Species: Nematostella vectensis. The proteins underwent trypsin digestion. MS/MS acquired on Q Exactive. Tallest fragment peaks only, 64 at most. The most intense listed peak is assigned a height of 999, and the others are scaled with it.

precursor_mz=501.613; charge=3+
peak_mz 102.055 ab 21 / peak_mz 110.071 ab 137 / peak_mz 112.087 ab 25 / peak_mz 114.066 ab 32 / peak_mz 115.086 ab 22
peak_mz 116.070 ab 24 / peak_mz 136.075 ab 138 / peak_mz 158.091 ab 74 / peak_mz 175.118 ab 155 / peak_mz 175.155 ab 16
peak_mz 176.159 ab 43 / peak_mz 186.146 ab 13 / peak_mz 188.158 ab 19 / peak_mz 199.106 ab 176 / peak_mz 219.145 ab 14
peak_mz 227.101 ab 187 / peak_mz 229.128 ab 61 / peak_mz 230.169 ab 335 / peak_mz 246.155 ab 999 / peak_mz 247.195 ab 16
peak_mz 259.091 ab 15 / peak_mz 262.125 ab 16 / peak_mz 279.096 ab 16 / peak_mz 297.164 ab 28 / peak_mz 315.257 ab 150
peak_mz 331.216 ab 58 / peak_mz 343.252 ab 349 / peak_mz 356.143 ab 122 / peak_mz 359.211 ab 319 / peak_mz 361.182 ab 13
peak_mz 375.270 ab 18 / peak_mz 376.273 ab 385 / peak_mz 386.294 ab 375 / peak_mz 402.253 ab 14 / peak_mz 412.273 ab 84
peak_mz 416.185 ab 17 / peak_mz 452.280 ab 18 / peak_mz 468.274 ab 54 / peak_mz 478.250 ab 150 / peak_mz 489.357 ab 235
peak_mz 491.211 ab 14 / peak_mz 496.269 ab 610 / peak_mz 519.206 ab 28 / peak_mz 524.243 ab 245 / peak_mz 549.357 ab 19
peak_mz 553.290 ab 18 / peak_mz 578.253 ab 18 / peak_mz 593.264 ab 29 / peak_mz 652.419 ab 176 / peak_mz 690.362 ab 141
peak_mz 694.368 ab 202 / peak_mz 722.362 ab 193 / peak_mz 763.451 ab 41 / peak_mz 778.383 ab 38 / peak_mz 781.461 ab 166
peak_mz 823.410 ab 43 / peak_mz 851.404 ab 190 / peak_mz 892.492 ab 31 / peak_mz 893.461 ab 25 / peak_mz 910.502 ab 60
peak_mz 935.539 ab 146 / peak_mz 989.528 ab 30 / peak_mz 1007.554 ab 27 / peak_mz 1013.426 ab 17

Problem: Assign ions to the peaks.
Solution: 102.055 [immonium E]; 110.071 [immonium H]; 136.075 [immonium Y]; 230.169 [tag ion]; 297.164 [b3++]; 331.216 [a1]; 356.143 [int PEE]; 359.211 [b1]; 376.273 [y1]; 468.274 [a2]; 489.357 [y2]; 496.269 [b2]; 519.206 [int PEEY]; 652.419 [y3]; 694.368 [a4]; 722.362 [b4]; 763.451 [y4-H2O]; 781.461 [y4]; 823.410 [a5]; 851.404 [b5]; 892.492 [y5-H2O]; 910.502 [y5]; 1007.554 [y6]

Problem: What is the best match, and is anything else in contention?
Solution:
- [TMT6plex]-EHPEEYIK[TMT6plex] (0.99)

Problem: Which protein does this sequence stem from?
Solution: Transmembrane protein 53 (NEMVEDRAFT_v1g118361, A7SHF2), residues 224 to 231.

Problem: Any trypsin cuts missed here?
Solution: No missed sites.